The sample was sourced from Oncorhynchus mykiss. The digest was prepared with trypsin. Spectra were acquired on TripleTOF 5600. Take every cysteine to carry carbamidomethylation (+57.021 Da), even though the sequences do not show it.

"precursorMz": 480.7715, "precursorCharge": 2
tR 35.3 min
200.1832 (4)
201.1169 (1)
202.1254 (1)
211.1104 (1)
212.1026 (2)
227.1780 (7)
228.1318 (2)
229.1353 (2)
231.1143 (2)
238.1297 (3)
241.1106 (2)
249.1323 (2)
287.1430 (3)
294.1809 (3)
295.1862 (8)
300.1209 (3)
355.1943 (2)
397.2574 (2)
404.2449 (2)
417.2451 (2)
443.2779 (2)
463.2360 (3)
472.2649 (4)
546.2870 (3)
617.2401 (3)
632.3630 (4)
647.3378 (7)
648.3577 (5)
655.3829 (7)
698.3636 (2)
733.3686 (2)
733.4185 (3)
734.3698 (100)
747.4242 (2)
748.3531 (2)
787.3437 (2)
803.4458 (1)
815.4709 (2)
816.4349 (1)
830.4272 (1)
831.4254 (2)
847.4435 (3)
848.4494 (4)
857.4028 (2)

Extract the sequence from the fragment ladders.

With m/z 480.7715 and charge 2+, the precursor has a neutral mass of 959.528 Da.

y-ion ladder, read starting at the C-terminus, from H2O plus a proton (19.018):
y(n) 417.2451: +398.2273 = a gap of unknown composition
y(n) 546.2870: +129.0419 = E
y(n) 647.3378: +101.0508 = T
y(n) 734.3698: +87.0320 = S
y(n) 847.4435: +113.0737 = L/I
Taking the last y ion from MH+ leaves 113.09 = L/I

So far the sequence reads LLSTE<gap 398.2273>, with masses in place of the unread parts. Each L may be isoleucine.

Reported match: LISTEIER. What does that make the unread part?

IER weighs 398.228, for the gap of 398.2273.
Peptide mass: 959.529 Da (calculated).

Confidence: high, 85%
Alternatives: LLSTEIER [very low, 10%]
Fragment ions, taking the likeliest candidate: 227.1780 (b2), 417.2451 (y3), 472.2649 (precursor-NH3++), 546.2870 (y4), 647.3378 (y5), 734.3698 (y6), 830.4272 (y7-NH3), 847.4435 (y7)